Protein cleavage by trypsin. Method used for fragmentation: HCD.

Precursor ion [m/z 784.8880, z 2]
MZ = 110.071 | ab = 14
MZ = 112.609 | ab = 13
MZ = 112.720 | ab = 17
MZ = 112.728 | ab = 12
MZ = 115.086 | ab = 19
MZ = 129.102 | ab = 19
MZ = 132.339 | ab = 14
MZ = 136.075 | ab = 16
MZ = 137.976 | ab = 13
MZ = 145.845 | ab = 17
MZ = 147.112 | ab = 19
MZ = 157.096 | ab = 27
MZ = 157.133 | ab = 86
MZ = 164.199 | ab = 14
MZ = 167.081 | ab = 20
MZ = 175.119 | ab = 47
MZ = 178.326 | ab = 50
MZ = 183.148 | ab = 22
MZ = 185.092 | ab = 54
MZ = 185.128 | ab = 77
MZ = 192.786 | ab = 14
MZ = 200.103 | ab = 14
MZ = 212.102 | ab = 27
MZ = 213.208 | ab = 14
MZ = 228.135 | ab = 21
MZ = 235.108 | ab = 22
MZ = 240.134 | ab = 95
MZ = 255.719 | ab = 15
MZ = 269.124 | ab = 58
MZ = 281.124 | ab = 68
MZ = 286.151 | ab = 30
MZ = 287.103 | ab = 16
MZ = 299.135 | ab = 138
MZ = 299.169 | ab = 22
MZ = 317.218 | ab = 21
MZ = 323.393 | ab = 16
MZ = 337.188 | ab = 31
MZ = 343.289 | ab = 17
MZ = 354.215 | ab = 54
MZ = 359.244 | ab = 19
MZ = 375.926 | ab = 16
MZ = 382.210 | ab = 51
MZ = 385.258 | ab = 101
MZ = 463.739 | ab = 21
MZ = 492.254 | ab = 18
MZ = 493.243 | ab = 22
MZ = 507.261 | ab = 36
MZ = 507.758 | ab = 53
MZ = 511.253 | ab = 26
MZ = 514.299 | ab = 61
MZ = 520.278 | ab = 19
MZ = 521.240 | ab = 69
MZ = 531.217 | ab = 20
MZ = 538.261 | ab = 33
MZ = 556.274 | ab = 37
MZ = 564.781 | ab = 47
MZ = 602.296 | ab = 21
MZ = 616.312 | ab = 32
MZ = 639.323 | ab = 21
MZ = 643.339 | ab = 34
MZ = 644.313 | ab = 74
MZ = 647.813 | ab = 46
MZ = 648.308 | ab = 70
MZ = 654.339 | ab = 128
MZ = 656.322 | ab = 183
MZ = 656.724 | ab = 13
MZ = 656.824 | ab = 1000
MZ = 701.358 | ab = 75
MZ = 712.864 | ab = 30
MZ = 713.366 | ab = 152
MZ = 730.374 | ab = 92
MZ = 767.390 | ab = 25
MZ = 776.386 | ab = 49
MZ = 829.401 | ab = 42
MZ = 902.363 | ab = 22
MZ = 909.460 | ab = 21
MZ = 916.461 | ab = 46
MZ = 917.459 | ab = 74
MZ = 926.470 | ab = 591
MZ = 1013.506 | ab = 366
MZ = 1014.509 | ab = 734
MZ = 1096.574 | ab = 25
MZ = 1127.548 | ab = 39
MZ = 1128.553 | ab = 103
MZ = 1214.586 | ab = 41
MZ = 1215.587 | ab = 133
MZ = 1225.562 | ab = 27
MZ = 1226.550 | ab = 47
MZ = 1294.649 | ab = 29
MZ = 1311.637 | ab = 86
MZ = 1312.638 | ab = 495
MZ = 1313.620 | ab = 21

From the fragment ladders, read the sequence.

Precursor m/z 784.8880 at 2+ works out to 1567.761 Da neutral mass.

y ladder (C-terminus first), start = water + proton (19.018):
y1 175.119: +156.101 = R
y3 385.258: +210.139 = tentatively L/I + P, order unknown
y4 514.299: +129.041 = E
y5 643.339: +129.040 = E
y6 730.374: +87.035 = S
y7 916.461: +186.087 = W
y8 1013.506: +97.045 = P
y9 1127.548: +114.042 = N
y10 1214.586: +87.038 = S
y11 1311.637: +97.051 = P
Mass difference, last y ion to MH+: 257.13 = tentatively A + W, or E + K, or R + T, order unknown

Together the steps give [257.13 Da]PSNPWSEE[210.139 Da]R, with each open stretch written as its mass.

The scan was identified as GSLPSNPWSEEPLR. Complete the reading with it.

The gap of 257.13 is GSL, calculated 257.138.
The gap of 210.139 is PL, calculated 210.137.
Whole peptide: calculated 1567.763 Da, measured 1567.761.

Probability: 99%
Fragment annotation: 175.119 is y1 | 240.134 is b3-H2O | 281.124 is internal-PSN-H2O | 299.135 is internal-PSN | 337.188 is b4-H2O | 385.258 is y3 | 507.261 is y8++ | 514.299 is y4 | 538.261 is b6-H2O | 556.274 is b6 | 643.339 is y5 | 647.813 is y11-NH3++ | 656.322 is y11++ | 712.864 is y12++ | 730.374 is y6 | 916.461 is y7 | 1013.506 is y8 | 1127.548 is y9 | 1214.586 is y10 | 1311.637 is y11